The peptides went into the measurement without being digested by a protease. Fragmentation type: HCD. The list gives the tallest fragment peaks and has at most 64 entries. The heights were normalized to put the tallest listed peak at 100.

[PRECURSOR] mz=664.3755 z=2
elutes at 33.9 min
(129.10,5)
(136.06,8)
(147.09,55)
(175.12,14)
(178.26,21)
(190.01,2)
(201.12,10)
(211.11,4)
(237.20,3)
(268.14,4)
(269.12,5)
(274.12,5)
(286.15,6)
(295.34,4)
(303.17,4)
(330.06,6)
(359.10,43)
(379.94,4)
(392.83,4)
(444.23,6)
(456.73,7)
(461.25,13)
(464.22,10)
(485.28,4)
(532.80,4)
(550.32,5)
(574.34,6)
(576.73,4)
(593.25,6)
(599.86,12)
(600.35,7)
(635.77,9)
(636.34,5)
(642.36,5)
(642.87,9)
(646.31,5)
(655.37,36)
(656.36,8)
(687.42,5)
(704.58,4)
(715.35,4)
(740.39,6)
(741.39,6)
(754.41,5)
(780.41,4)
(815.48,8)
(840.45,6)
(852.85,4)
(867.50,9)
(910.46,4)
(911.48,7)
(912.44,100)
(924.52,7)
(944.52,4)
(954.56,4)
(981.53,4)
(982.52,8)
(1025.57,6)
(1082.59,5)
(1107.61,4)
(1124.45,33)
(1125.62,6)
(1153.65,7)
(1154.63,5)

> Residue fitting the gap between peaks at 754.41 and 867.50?
That is a gap of 113.09, so it matches leucine or isoleucine (L/I) (residue mass 113.08).

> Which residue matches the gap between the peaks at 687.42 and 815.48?
Subtraction gives 128.06, which matches the residue mass of glutamine (Q) (128.06).

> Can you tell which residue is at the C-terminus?
That is arginine (R).

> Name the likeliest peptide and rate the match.
EVQRQLIGTQR
Match probability: 99%

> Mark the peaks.
175.12 [y1], 201.12 [a2], 211.11 [b2-18], 286.15 [y2-17], 303.17 [y2], 444.23 [y4-17], 461.25 [y4], 550.32 [y9^2], 574.34 [y5], 599.86 [y10^2], 655.37 [p-18^2], 687.42 [y6], 754.41 [b6], 815.48 [y7], 867.50 [b7], 924.52 [b8], 954.56 [y8-17], 1025.57 [b9], 1082.59 [y9-17], 1153.65 [b10]

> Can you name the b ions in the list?
b6, b7, b8, b9 and b10.

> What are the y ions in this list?
y1, y2, y4, y5, y6, y7, y9 and y10.

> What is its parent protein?
Microtubule-actin cross-linking factor 1, isoforms 1/2/3/4/5 (MACF1, Q9UPN3), residues 2109 to 2119.